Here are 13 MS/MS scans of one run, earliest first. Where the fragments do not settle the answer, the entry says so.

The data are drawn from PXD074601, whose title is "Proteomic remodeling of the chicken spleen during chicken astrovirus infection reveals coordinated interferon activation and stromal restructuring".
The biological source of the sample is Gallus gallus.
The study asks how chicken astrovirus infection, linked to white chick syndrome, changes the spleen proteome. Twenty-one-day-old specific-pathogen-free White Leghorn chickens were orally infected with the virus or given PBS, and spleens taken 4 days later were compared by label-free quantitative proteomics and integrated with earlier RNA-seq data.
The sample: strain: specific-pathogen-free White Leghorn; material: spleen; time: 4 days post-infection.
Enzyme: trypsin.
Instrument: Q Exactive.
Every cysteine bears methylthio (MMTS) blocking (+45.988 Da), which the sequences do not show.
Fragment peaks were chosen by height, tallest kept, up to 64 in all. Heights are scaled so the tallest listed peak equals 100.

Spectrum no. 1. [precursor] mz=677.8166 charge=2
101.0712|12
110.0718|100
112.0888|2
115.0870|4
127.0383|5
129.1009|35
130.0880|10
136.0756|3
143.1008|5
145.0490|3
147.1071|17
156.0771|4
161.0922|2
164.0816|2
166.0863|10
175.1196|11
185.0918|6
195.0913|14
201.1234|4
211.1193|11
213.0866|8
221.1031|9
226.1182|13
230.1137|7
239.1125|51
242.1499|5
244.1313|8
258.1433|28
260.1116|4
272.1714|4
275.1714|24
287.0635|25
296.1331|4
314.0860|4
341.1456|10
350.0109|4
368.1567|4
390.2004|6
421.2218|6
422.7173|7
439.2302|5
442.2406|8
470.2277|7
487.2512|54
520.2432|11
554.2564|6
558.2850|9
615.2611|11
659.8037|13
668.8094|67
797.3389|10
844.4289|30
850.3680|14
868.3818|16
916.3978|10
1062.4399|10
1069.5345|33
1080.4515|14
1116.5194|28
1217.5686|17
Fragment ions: 275.17 y2; 390.20 y3; 487.25 y4; 558.29 y5; 916.40 y8; 1116.52 y10; 1217.57 y11; 239.11 b2; 439.23 b4; 554.26 b5; 797.34 b7; 868.38 b8; 1080.45 b10; 129.10 y1-H2O; 130.09 y1-NH3; 258.14 y2-NH3; 470.23 y4-NH3; 221.10 b2-H2O; 421.22 b4-H2O; 850.37 b8-H2O; 1062.44 b10-H2O; 211.12 a2; 668.81 parent-H2O(2+); 185.09 PD-CO internal; 201.12 TV internal; 213.09 PD internal; 341.15 PDQ internal; 101.07 imm Q; 110.07 imm H
Call: HTTVN[Deamidated]ENAPDQK
Estimated probability: 0.90
Next best: HTTVNEN[Deamidated]APDQK - 0.05
Too few site-determining ions to place the modification firmly.
Molecular formula: C55H87N17O23 | Mass error: +1.9 ppm | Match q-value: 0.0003 | Precursor neutral mass: 1353.619 Da

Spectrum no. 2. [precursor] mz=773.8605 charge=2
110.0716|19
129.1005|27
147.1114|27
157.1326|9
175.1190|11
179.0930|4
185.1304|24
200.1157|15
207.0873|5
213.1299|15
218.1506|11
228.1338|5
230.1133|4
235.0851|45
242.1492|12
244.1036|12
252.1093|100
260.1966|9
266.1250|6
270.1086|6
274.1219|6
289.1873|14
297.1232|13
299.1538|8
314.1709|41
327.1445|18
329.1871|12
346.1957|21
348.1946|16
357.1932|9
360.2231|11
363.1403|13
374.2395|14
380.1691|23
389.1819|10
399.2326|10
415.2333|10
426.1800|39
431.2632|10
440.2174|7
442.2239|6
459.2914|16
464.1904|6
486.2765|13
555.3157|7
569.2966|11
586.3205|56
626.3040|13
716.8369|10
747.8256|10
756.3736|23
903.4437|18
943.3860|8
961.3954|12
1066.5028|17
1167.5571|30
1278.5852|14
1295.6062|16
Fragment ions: 147.11 y1; 260.20 y2; 374.24 y3; 586.32 y5; 903.44 y8; 1066.50 y9; 1167.56 y10; 1295.61 y11; 716.84 y12(2+); 252.11 b2; 380.17 b3; 961.40 b8; 129.10 y1-H2O; 569.30 y5-NH3; 1278.59 y11-NH3; 235.09 b2-NH3; 363.14 b3-NH3; 464.19 b4-NH3; 943.39 b8-H2O; 228.13 NL internal; 230.11 QT internal; 266.13 HQ internal; 110.07 imm H
Call: NHQTYSTEPN[Deamidated]NLK
Estimated probability: 0.95
Molecular formula: C65H99N19O25 | Mass error: +0.3 ppm | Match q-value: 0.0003 | Source protein: Large ribosomal subunit protein eL28 (RCJMB04_34p20, Q5F346) | Organism: Gallus gallus | Precursor neutral mass: 1545.706 Da

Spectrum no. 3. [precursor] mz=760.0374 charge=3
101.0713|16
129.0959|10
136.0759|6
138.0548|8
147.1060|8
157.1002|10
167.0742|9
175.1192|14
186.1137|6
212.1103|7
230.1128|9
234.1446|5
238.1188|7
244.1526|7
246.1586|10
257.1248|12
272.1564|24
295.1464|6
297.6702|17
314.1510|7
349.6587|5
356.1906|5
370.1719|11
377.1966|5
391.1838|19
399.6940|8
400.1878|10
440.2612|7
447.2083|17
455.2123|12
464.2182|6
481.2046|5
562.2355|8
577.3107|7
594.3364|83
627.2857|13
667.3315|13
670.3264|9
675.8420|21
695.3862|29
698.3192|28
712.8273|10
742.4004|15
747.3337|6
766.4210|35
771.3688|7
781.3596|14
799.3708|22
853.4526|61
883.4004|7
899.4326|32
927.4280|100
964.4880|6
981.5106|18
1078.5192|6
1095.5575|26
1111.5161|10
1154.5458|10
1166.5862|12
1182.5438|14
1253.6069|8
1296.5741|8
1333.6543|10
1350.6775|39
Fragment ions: 175.12 y1; 440.26 y4; 594.34 y6; 297.67 y6(2+); 695.39 y7; 766.42 y8; 853.45 y9; 981.51 y10; 1095.56 y11; 1166.59 y12; 1350.68 y14; 675.84 y14(2+); 257.12 b5(2+); 627.29 b7; 698.32 b8; 799.37 b9; 400.19 b9(2+); 927.43 b10; 464.22 b10(2+); 1111.52 b12; 1182.54 b13; 712.83 b15(2+); 577.31 y6-NH3; 964.49 y10-NH3; 1078.52 y11-NH3; 1333.65 y14-NH3; 667.33 y14-NH3(2+); 781.36 b9-H2O; 391.18 b9-H2O(2+); 455.21 b10-H2O(2+); 747.33 b16-H2O(2+); 670.33 a8; 899.43 a10; 230.11 TQ internal; 370.17 PSAN internal; 101.07 imm Q
Call: DRPSGGGATQPSANQSATPGPAPR isolated at M+1
Estimated probability: 0.99
Molecular formula: C92H149N33O35 | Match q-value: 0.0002 | Source protein: Apoptotic chromatin condensation inducer 1 (ACIN1, A0A8V0XM45) | Organism: Gallus gallus | Precursor neutral mass: 2277.090 Da (M+1 peak)

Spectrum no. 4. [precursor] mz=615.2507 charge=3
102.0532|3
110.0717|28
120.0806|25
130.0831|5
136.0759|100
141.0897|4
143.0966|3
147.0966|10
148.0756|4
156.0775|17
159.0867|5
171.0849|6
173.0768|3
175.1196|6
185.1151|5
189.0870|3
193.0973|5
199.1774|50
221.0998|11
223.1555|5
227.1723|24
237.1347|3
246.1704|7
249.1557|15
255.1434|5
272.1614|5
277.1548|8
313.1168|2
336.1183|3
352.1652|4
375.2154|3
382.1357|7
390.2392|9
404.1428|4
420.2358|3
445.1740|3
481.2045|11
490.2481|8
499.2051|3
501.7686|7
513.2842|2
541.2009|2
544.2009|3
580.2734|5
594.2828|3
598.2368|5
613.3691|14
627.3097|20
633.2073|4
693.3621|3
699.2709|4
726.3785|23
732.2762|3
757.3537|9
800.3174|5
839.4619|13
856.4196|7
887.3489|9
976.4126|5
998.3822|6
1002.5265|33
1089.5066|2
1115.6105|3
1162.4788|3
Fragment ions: 156.08 y1; 255.14 y2; 404.14 y3; 541.20 y4; 699.27 y6; 800.32 y7; 887.35 y8; 1162.48 y10; 336.12 b3; 237.13 y2-H2O; 998.38 y9-NH3; 499.21 y9-H2O(2+); 193.10 a2; 110.07 imm H; 120.08 imm F; 136.08 imm Y
Call: YGDGTSTFQSTTGHCVH
Estimated probability: 0.99
Molecular formula: C76H110N22O28S2 | Mass error: +0.1 ppm | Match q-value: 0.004 | Precursor neutral mass: 1842.730 Da | Cleavage: one end was not made by the enzyme

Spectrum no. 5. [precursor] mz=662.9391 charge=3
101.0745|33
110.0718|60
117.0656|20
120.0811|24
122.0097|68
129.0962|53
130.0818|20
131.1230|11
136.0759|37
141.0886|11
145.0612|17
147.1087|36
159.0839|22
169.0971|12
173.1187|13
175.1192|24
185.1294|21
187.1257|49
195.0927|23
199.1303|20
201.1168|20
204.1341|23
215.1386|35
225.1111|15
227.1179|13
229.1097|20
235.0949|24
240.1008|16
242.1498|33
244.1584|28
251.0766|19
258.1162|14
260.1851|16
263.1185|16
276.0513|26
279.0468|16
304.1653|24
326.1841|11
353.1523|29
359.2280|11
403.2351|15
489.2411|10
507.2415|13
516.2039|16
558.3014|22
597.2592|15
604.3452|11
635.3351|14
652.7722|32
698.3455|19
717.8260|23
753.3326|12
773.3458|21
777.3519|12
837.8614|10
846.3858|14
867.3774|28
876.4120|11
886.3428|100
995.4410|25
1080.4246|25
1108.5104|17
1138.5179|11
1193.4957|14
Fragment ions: 204.13 y2; 886.34 y8; 1080.42 y10; 1193.50 y11; 597.26 y11(2+); 717.83 y13(2+); 846.39 y15(2+); 145.06 b2; 652.77 y12-NH3(2+); 773.35 y14-NH3(2+); 837.86 y15-NH3(2+); 276.05 b3-H2O; 117.07 a2; 110.07 imm H; 136.08 imm Y
Call: GSCEQLQLGHPSGEYCGK isolated at M+2
Estimated probability: 0.90
Molecular formula: C80H125N23O28S4 | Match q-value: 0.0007 | Source protein: Integrin subunit alpha 4 (ITGA4, A0A1D5PKL9) | Organism: Gallus gallus | Precursor neutral mass: 1985.795 Da (M+2 peak)

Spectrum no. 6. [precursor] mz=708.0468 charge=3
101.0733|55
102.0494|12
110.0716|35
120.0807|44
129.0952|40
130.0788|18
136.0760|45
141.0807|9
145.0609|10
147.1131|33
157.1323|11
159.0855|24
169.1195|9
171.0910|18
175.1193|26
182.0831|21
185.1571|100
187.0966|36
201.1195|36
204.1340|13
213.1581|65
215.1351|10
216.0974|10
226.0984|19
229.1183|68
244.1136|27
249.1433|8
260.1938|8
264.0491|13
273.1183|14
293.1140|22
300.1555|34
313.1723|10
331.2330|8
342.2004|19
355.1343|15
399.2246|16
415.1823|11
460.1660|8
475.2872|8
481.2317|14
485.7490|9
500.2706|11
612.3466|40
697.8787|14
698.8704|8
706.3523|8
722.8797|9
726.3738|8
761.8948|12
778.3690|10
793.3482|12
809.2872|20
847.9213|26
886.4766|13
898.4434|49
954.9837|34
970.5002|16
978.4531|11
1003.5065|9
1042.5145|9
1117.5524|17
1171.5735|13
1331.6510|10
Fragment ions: 147.11 y1; 260.19 y2; 331.23 y3; 726.37 y13(2+); 761.89 y14(2+); 847.92 y16(2+); 898.44 y17(2+); 954.98 y18(2+); 213.16 b2; 110.07 imm H
Call: IVITGDADVDHDQVLAQAIK isolated at M+1
Estimated probability: 0.90
Molecular formula: C92H153N25O32 | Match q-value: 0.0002 | Source protein: Protein 4.1 (EPB41, A0A8V0Z185) | Organism: Gallus gallus | Precursor neutral mass: 2121.119 Da (M+1 peak)

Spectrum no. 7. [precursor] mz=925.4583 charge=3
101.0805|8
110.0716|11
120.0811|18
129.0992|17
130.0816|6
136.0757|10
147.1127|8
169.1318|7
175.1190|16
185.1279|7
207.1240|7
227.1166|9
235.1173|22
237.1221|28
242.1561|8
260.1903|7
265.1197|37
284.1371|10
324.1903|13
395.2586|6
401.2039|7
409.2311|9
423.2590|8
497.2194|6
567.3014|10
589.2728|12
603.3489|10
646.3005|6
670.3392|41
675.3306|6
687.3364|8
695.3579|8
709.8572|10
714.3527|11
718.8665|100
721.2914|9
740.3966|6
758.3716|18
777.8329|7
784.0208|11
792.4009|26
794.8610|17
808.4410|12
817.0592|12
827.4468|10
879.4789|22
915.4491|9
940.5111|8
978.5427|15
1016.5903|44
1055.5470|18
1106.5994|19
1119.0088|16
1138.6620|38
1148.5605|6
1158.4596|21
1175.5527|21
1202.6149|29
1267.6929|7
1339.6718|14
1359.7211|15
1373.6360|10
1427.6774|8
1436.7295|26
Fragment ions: 175.12 y1; 409.23 y3; 567.30 y5; 695.36 y6; 808.44 y7; 879.48 y8; 978.54 y9; 1106.60 y10; 1158.46 b11; 721.29 b14(2+); 777.83 b15(2+); 110.07 imm H
Call: VTATHGDTCPEPEGLLQVALQGTPHR isolated at M+1
Estimated probability: 0.90
Molecular formula: C117H189N35O39S2 | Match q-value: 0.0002 | Source protein: D-3-phosphoglycerate dehydrogenase (PHGDH, A0A8V0YKA3) | Organism: Gallus gallus | Precursor neutral mass: 2773.353 Da (M+1 peak)

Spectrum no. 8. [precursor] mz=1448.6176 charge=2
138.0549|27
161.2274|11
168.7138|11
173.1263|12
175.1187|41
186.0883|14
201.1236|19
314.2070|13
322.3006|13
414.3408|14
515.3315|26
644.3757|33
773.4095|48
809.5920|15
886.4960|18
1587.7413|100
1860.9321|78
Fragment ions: 175.12 y1; 515.33 y4; 644.38 y5; 773.41 y6; 886.50 y7; 1587.74 y13; 201.12 b2; 314.21 b3; 173.13 a2
Call: SILCEDDAADDNPESQEMLEEQLVR isolated at M+1
Estimated probability: 0.65
Next best: SILCEDDAADDN[Deamidated]PESQEMLEEQLVR - 0.20
The 1 Da shift has two readings: isotope or deamidation.
Source protein: Exportin-5 (XPO5, F1NBL6) | Organism: Gallus gallus | Precursor neutral mass: 2895.221 Da (M+1 peak)

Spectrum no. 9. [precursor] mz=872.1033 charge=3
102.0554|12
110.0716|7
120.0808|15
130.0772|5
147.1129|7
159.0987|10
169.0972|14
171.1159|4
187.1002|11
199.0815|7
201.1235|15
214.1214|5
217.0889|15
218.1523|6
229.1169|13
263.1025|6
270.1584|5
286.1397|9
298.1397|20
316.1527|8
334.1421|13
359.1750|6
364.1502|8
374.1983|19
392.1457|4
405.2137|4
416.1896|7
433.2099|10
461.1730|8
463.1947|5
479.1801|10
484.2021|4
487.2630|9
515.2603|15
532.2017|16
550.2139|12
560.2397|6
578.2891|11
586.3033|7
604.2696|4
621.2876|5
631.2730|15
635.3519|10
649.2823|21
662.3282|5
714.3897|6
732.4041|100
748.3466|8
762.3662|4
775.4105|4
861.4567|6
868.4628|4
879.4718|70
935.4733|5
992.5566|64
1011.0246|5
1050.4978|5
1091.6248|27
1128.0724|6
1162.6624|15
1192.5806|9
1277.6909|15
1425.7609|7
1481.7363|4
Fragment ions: 147.11 y1; 868.46 y7; 1481.74 y12; 1011.02 y17(2+); 1128.07 y19(2+); 1192.58 y20(2+); 229.12 b2; 586.30 y5-NH3; 201.12 a2; 102.06 imm E; 110.07 imm H; 120.08 imm F
Call: VEESFNLQAIHDVVYHQLDLDK isolated at M+2
Estimated probability: 0.55
Precursor neutral mass: 2613.288 Da (M+2 peak)

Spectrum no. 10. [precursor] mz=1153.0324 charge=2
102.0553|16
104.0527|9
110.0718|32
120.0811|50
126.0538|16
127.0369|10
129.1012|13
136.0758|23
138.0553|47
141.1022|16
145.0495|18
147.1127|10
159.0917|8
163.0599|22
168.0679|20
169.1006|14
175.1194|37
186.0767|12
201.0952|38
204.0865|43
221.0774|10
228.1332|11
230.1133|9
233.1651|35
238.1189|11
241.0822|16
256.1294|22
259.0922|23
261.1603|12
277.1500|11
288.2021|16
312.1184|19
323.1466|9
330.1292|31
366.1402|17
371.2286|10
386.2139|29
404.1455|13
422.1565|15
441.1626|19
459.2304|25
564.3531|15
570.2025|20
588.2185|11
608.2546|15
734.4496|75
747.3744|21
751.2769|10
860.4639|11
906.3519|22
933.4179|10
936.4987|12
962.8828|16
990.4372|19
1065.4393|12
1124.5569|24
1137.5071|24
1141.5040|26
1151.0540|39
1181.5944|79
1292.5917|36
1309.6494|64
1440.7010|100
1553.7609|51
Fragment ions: 175.12 y1; 288.20 y2; 564.35 y4; 734.45 y6; 936.50 y8; 1124.56 y10; 1181.59 y11; 1309.65 y12; 1440.70 y13; 1553.76 y14; 259.09 b2; 330.13 b3; 588.22 b5; 751.28 b6; 241.08 b2-H2O; 312.12 b3-H2O; 441.16 b4-H2O; 570.20 b5-H2O; 102.06 a1; 404.15 EEY-H2O internal; 422.16 EEY internal; 104.05 imm M; 136.08 imm Y
Call: EEAEEYLMQGGMSDGLYLLR isolated at M+1
Estimated probability: 0.99
Molecular formula: C99H154N24O35S2 | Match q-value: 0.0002 | Source protein: Tyrosine-protein kinase SYK (SYK, F1N9Y5) | Organism: Gallus gallus | Precursor neutral mass: 2304.050 Da (M+1 peak)

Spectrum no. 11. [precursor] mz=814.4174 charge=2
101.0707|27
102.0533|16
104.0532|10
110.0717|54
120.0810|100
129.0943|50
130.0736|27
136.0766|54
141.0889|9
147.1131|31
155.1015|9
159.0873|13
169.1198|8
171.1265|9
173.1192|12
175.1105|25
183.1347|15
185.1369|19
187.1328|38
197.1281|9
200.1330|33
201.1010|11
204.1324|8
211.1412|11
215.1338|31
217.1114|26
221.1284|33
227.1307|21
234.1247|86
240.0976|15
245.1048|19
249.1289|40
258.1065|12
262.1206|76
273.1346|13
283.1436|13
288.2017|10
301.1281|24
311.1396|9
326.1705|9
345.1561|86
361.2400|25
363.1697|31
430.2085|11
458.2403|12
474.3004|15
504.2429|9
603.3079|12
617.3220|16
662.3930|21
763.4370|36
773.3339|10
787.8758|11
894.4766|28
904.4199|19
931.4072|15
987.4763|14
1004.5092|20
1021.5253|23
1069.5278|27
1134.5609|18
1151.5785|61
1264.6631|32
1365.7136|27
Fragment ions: 147.11 y1; 361.24 y3; 662.39 y6; 763.44 y7; 894.48 y8; 1151.58 y10; 1264.66 y11; 1365.71 y12; 262.12 b2; 363.17 b3; 1134.56 y10-NH3; 345.16 b3-H2O; 458.24 b4-H2O; 234.12 a2; 240.10 EQ-H2O internal; 258.11 EQ internal; 101.07 imm Q; 104.05 imm M; 120.08 imm F
Call: NFTIEQMTGMLLTK isolated at M+1
Estimated probability: 0.99
Molecular formula: C71H119N17O22S2 | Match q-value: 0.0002 | Source protein: Heat shock 70 kDa protein 4 (HSPA4, A0A1D5PPF8) | Organism: Gallus gallus | Precursor neutral mass: 1626.820 Da (M+1 peak)

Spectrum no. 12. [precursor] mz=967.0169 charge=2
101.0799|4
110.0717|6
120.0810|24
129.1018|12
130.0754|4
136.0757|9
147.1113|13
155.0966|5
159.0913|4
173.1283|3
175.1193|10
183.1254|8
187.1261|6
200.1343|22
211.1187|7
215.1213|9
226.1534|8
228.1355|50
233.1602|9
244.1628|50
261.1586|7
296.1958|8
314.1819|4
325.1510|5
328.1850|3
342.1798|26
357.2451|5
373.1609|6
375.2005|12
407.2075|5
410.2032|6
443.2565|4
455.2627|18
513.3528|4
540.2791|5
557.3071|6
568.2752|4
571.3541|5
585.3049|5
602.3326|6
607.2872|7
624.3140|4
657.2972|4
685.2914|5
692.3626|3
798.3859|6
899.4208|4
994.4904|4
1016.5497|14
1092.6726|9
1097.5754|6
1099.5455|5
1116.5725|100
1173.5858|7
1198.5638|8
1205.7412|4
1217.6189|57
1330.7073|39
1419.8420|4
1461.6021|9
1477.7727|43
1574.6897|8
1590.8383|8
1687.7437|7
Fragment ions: 175.12 y1; 407.21 y3; 607.29 y5; 1116.57 y10; 1217.62 y11; 1330.71 y12; 1477.77 y13; 228.14 b2; 342.18 b3; 455.26 b4; 602.33 b5; 1099.55 y10-NH3; 325.15 b3-NH3; 585.30 b5-NH3; 314.18 a3; 261.16 LF internal; 375.20 NLF internal; 120.08 imm F
Call: NLNLFLTPGLLEAETMR isolated at M+1
Estimated probability: 0.99
Molecular formula: C86H142N22O26S | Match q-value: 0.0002 | Source protein: Inositol 1,4,5-trisphosphate receptor (ITPR2, F1P1X4) | Organism: Gallus gallus | Precursor neutral mass: 1932.019 Da (M+1 peak)

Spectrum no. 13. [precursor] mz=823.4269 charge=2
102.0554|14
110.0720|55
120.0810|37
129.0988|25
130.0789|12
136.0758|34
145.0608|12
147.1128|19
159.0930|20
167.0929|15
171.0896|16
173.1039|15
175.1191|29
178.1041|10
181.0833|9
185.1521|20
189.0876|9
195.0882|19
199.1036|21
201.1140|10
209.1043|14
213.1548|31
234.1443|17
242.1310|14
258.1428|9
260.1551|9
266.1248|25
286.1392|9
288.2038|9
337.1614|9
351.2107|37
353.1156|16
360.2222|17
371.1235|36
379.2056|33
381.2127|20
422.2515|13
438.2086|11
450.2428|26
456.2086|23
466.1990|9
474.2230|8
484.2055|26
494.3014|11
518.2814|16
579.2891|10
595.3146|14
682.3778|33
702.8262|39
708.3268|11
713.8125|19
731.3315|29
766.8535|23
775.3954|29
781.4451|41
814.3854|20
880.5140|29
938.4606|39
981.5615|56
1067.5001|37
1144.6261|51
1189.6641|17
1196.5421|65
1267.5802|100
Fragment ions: 147.11 y1; 234.14 y2; 381.21 y3; 494.30 y4; 682.38 y6; 781.45 y7; 880.51 y8; 981.56 y9; 1144.63 y10; 371.12 b4-H2O; 484.21 b5-H2O; 102.06 a1; 189.09 a2; 286.14 N[Deamidated]GL internal; 120.08 imm F; 136.08 imm Y
Call: ESN[Deamidated]GLYTVVSTLFSK
Estimated probability: 0.90
Molecular formula: C74H116N16O26 | Mass error: +8.9 ppm | Precursor neutral mass: 1644.839 Da